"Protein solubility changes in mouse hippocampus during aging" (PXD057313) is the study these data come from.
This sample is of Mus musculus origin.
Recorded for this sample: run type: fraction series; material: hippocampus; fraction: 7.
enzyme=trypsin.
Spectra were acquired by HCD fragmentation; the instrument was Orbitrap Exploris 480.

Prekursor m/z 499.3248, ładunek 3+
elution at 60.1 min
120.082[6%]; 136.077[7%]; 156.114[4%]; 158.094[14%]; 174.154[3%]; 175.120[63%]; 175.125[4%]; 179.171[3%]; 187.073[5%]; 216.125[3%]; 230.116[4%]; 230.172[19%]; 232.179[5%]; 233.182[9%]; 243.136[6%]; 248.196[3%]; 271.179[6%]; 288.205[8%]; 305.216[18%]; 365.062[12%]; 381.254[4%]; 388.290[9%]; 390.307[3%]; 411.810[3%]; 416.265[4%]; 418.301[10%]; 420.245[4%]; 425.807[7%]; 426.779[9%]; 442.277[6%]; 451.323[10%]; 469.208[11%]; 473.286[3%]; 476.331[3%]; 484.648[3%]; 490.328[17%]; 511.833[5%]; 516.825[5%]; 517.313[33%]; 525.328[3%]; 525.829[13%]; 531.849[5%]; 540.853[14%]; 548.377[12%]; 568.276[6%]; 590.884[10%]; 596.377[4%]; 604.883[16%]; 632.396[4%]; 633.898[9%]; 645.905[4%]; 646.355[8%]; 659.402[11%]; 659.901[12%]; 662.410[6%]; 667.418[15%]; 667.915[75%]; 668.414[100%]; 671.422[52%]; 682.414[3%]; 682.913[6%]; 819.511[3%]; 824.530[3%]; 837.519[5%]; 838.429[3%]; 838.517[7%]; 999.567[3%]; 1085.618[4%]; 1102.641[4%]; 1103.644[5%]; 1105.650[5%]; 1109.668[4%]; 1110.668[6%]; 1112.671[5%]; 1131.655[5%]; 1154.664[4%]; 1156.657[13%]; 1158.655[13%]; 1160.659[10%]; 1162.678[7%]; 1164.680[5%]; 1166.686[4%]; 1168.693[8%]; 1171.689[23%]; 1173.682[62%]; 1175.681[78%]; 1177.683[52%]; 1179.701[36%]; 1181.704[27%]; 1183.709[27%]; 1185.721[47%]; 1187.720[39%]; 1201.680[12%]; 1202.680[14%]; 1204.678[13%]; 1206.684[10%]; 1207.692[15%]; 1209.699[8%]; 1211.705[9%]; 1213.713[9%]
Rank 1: (tmtpro)-LK(tmtpro)ETQLR (99%)
Calculated monoisotopic mass: 1494.9379 Da | Precursor mass error: +9.8 ppm | Matched intensity: 17% | Cleavages seen: 6 of 6 | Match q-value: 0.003 | Protein's organism: Mus musculus | Precursor neutral mass: 1494.953 Da | Order taken from the database: none
Peak labels: 175.120 = y1, 517.313 = y4, 305.216 = tag ion, 490.328 = b3^2, 604.883 = b5^2, 158.094 = y1-17, 540.853 = b4^2, 418.301 = b1, 288.205 = y2, 646.355 = y5, 425.807 = b2^2, 271.179 = y2-17, 531.849 = b4-18^2, 416.265 = y3, 216.125 = y5^3, 390.307 = a1